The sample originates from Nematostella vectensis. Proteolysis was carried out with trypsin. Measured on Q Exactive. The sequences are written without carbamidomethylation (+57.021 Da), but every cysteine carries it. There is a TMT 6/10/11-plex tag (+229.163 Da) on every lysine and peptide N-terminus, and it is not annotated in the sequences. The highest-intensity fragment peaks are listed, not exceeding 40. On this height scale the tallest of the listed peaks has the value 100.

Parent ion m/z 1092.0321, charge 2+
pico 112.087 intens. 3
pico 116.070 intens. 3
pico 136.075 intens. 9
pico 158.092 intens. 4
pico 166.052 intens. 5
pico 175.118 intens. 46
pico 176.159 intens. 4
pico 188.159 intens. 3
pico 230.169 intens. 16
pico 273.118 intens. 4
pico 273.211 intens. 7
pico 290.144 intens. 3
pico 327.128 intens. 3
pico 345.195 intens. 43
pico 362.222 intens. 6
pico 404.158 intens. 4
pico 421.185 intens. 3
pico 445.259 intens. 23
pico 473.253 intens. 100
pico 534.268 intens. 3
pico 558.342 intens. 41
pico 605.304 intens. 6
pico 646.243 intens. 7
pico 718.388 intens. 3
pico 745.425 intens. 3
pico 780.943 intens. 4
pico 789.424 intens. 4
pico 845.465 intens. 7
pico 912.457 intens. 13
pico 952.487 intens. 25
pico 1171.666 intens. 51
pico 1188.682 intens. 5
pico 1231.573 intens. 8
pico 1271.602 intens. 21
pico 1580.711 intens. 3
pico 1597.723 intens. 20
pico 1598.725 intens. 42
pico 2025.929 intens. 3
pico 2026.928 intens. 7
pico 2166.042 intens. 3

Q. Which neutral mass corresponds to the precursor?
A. Evaluating 2 × (m/z − 1.00728) gives 2182.050 Da.

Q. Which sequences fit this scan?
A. DQIPNDGFDYAIALMDR
How sure: 0.99
Not ruled out: none close

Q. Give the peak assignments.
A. 175.118 (y1) | 290.144 (y2) | 421.185 (y3) | 534.268 (y4) | 605.304 (y5) | 718.388 (y6) | 789.424 (y7) | 952.487 (y8) | 1271.602 (y11) | 1597.723 (y14) | 345.195 (b1) | 473.253 (b2) | 912.457 (b6) | 1231.573 (b9) | 158.092 (y1-NH3) | 273.118 (y2-NH3) | 404.158 (y3-NH3) | 445.259 (a2) | 558.342 (a3) | 327.128 (internal PND) | 646.243 (internal PNDGFD) | 112.087 (immonium R-NH3) | 136.075 (immonium Y) | 230.169 (intact tag)

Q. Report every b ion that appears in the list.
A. b1, b2, b6 and b9.